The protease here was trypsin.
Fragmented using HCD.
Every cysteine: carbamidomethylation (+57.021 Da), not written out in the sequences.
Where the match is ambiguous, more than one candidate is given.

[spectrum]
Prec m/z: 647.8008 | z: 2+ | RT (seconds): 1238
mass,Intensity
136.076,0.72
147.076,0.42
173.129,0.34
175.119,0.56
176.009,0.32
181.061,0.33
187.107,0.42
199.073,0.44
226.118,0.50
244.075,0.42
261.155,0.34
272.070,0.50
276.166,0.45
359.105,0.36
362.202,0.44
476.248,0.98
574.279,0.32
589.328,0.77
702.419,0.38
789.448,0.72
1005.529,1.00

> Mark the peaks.
261.155 = y2; 362.202 = y3; 476.248 = y4; 589.328 = y5; 702.419 = y6; 789.448 = y7; 1005.529 = y9; 574.279 = y10-H2O²⁺; 272.070 = b2-H2O; 359.105 = b3-H2O

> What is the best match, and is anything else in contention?
ECSESLINTNK (near certain)